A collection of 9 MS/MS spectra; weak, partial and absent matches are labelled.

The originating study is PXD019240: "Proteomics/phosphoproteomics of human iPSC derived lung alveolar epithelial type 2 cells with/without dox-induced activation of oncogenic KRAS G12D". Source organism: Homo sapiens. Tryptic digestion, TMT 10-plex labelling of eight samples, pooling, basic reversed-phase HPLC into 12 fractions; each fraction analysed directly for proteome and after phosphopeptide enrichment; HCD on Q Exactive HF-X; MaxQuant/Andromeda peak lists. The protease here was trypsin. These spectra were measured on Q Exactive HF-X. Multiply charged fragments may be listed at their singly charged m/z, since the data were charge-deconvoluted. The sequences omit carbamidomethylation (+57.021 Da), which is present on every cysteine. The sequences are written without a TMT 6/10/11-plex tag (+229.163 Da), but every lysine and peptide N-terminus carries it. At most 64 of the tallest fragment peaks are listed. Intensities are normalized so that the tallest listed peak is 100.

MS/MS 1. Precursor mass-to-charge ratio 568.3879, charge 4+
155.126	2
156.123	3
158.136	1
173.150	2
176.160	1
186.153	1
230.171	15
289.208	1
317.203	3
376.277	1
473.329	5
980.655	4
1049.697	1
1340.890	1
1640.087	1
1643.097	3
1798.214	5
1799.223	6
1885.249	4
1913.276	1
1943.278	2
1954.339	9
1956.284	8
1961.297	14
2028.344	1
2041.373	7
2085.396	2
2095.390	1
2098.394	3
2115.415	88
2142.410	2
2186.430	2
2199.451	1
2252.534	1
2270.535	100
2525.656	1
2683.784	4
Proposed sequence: SPAKAKAVKPK
Estimated confidence: 90%
Other contenders: n/a
Share of listed intensity explained: 47%
Backbone bonds with an ion: 3 of 10
Order not fixed by the main ion series: P2-K9
Peak annotations:
2270.535 prec
230.171 tag ion
1954.339 y10
1799.223 b9 iso1
473.329 y2
1798.214 b9
317.203 b1
289.208 a1
376.277 y1

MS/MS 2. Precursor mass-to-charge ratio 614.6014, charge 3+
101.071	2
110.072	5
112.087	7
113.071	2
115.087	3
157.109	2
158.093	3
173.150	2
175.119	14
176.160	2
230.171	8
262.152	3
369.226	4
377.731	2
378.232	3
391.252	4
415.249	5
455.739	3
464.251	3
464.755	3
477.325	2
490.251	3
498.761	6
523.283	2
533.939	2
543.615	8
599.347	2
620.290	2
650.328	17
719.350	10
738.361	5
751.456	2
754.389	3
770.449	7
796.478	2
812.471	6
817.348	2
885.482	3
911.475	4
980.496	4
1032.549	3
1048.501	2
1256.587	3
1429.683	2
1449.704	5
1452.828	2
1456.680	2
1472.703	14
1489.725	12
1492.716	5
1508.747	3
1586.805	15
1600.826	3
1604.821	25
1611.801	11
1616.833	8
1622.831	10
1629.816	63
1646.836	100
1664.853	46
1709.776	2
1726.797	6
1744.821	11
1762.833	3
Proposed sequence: S[Phospho]GSRGRDS[Phospho]PYQSR
Estimated confidence: 60%
Other contenders: SGS[Phospho]RGRDS[Phospho]PYQSR 25%
The site of the modification is ambiguous.
Peak annotations for the first candidate:
650.328 y5
175.119 y1
719.350 y6-H3PO4
230.171 tag ion
112.087 imm R-NH3
812.471 b6-H3PO4
464.755 b7-H3PO4 2+ iso1
158.093 y1-NH3
464.251 b7-H3PO4 2+
262.152 y2
157.109 y1-H2O
599.347 b4-H3PO4
101.071 imm Q

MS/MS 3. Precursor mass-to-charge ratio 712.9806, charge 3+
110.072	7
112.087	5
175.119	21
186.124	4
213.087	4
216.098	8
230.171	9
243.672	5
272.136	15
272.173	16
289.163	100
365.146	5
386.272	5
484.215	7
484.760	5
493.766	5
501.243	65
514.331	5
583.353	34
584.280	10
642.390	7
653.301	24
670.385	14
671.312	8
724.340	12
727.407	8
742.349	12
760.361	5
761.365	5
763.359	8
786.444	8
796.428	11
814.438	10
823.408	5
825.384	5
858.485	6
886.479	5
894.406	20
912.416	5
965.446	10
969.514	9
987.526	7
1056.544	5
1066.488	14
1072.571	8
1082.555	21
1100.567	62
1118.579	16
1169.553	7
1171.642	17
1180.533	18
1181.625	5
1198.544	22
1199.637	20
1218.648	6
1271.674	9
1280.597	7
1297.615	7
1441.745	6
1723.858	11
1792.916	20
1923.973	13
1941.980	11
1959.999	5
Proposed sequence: RQS[Phospho]SGSATNVAST[Phospho]PDNR
Estimated confidence: 65%
Other contenders: RQSS[Phospho]GSATNVAST[Phospho]PDNR 30%
The site of the modification is ambiguous.
Peak annotations for the first candidate:
289.163 y2
501.243 y4
1100.567 b9-H3PO4
583.353 b3-H3PO4
1198.544 b9
175.119 y1
894.406 b6-H2O
1199.637 b10-H3PO4
1180.533 b9-H2O
272.136 y2-NH3
1066.488 b8-H2O
670.385 b4-H3PO4
742.349 y7-H3PO4
814.438 b6-H3PO4
584.280 y5-H3PO4
965.446 b7-H2O
230.171 tag ion
727.407 b5-H3PO4
216.098 int(TN)
671.312 y6-H3PO4
484.215 y4-NH3
1280.597 b10-NH3
1297.615 b10
386.272 b1
493.766 b8-H3PO4 2+
112.087 imm R-NH3
912.416 b6
514.331 b2
825.384 b5
213.087 int(PD)

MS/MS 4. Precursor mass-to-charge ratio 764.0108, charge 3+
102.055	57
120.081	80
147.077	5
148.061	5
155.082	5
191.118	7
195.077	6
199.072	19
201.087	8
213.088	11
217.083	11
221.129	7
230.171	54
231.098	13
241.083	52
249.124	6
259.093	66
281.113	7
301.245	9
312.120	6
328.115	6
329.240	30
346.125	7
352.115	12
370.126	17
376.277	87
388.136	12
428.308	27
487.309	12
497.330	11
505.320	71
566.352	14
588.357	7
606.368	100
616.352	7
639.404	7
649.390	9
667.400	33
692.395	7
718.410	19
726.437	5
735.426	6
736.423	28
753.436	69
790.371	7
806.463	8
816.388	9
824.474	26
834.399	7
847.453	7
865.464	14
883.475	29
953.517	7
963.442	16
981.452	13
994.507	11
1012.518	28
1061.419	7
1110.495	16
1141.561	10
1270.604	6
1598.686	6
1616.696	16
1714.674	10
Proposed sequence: VVS[Phospho]S[Phospho]TSEEEEAFTEK
Estimated confidence: 35%
Other contenders: VVS[Phospho]ST[Phospho]SEEEEAFTEK 25%; VVS[Phospho]STS[Phospho]EEEEAFTEK 15%; VVSS[Phospho]T[Phospho]SEEEEAFTEK 10%
The site of the modification is ambiguous.
Peak annotations for the first candidate:
606.368 y3
376.277 y1
120.081 imm F
505.320 y2
753.436 y4
259.093 int(EE)
102.055 imm E
230.171 tag ion
241.083 int(EE-H2O)
329.240 b1
428.308 b2
824.474 y5
199.072 int(SE-H2O)
370.126 int(EEE-H2O)
1110.495 b8-H3PO4
981.452 b7-H3PO4
231.098 int(TE)
487.309 y2-H2O
388.136 int(EEE)
213.088 int(TE-H2O)
217.083 int(SE)
497.330 b3-H3PO4
301.245 a1
806.463 y5-H2O
201.087 int(EA)
588.357 y3-H2O
953.517 y6
346.125 int(SEE)
1061.419 b7-H2O
221.129 int(FT-CO)
249.124 int(FT)
328.115 int(SEE-H2O)
735.426 y4-H2O

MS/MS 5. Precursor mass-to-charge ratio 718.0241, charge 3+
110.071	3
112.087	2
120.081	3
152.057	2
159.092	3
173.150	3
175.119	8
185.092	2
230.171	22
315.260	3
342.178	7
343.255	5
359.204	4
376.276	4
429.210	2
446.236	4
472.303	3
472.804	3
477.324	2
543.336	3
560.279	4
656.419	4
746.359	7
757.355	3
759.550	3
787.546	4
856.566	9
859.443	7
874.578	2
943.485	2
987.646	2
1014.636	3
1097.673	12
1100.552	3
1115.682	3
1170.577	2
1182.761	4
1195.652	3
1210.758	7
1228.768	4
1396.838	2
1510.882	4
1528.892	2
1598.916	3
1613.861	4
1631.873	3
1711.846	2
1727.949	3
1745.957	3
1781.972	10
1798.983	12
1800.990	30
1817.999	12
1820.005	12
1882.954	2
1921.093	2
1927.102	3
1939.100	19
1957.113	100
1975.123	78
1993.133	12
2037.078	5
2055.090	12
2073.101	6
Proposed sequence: LSKS[Phospho]SAT[Phospho]LWNSPSR
Estimated confidence: 60%
Other contenders: LSKSS[Phospho]AT[Phospho]LWNSPSR 35%
The site of the modification is ambiguous.
Peak annotations for the first candidate:
230.171 tag ion
856.566 b4-H3PO4
175.119 y1
342.178 y3-NH3
859.443 y7
746.359 y6
343.255 b1
359.204 y3
560.279 y5
446.236 y4
787.546 b3
315.260 a1
1100.552 y10-H3PO4
759.550 a3
159.092 imm W
1014.636 b6-H3PO4
1195.652 b7-H3PO4
472.804 b5-H3PO4 2+ iso1
472.303 b5-H3PO4 2+
1711.846 y13-H3PO4
429.210 y4-NH3
112.087 imm R-NH3

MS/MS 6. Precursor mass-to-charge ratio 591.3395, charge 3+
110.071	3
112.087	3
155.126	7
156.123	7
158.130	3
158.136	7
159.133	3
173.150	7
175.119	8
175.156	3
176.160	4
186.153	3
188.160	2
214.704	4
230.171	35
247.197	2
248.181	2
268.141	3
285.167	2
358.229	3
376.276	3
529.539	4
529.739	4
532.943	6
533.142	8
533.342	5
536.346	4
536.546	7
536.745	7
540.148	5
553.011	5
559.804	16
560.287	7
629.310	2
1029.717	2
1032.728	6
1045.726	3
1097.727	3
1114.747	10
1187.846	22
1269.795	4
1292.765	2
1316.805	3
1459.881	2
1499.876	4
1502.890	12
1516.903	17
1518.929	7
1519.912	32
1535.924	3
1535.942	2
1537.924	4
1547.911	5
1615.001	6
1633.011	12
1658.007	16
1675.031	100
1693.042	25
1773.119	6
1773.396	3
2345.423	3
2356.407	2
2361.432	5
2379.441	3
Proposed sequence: QSDS[Phospho]VKGKR
Estimated confidence: 90%
Other contenders: n/a
Share of listed intensity explained: 14%
Backbone bonds with an ion: 4 of 8
Order not fixed by the main ion series: S2-D3, V5-K8
Peak annotations:
230.171 tag ion
1114.747 y6-H3PO4
175.119 y1
560.287 b3
112.087 imm R-NH3
358.229 b1
1045.726 y5
1316.805 y8-H3PO4
629.310 b4-H3PO4

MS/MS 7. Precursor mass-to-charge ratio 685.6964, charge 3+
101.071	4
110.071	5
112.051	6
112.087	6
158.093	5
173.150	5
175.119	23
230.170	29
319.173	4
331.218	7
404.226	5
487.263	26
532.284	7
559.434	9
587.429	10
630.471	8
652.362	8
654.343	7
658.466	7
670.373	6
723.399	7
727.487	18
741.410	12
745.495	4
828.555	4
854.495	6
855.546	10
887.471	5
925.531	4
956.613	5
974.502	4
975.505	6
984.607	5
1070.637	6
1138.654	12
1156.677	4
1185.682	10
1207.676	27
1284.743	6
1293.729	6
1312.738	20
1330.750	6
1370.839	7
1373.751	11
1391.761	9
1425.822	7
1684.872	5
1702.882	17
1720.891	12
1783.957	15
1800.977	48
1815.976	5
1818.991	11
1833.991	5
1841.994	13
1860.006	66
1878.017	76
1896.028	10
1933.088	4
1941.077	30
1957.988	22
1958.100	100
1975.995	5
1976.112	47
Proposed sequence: KASQQS[Phospho]NQIQTQR
Estimated confidence: 70%
Other contenders: KAS[Phospho]QQSNQIQTQR 30%
The site of the modification is ambiguous.
Peak annotations for the first candidate:
230.170 tag ion
175.119 y1
1312.738 b8-H3PO4
727.487 b3-H2O
855.546 b4-H2O
587.429 b1
559.434 a1
630.471 a2
1425.822 b9-H3PO4
658.466 b2
532.284 y4
112.087 imm R-NH3
1070.637 b6-H3PO4
158.093 y1-NH3
887.471 y7
404.226 y3
101.071 imm Q
745.495 b3

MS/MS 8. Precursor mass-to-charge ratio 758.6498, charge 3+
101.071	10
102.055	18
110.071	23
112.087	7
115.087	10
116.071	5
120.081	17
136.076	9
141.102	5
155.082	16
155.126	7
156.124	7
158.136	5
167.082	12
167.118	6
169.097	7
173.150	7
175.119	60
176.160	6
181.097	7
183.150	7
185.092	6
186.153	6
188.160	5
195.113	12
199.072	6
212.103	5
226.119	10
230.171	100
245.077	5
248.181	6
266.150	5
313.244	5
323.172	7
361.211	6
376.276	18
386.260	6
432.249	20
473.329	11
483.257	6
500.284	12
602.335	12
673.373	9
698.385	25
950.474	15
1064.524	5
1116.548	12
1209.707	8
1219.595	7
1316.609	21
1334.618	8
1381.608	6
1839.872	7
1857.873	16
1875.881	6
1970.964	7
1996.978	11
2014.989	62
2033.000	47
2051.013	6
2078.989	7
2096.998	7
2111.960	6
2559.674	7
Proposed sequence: MS[Phospho]CFS[Phospho]RPSM[Oxidation]SPTPLDR
Estimated confidence: 80%
Other contenders: n/a
Peak annotations:
230.171 tag ion
175.119 y1
698.385 y6
120.081 imm F
1116.548 y10
500.284 y4
112.087 imm R-NH3
361.211 b1
483.257 y4-NH3

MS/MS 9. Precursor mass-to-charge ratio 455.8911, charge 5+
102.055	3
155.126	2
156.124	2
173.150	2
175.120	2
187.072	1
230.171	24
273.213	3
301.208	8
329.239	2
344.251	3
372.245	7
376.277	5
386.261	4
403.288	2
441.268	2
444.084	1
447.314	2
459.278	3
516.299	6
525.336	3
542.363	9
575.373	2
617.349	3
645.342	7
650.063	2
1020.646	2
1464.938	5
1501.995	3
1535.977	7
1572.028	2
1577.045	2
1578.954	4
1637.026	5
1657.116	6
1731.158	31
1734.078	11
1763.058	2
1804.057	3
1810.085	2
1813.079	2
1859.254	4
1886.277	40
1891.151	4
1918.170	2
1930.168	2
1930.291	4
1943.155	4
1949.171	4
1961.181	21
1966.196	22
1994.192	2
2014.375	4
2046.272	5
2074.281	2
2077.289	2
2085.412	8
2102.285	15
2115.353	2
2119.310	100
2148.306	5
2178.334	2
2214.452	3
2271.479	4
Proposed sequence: VGRPTASKASKEK
Estimated confidence: 90%
Other contenders: n/a
Share of listed intensity explained: 18%
Backbone bonds with an ion: 8 of 12
Order not fixed by the main ion series: S7-K8, A9-E12
Peak annotations:
230.171 tag ion
1734.078 y10
542.363 b3
1535.977 y8
376.277 y1
1464.938 y7
1637.026 y9
386.261 b2
102.055 imm E
525.336 b3-NH3
329.239 b1
1930.168 y12-NH3
1020.646 y5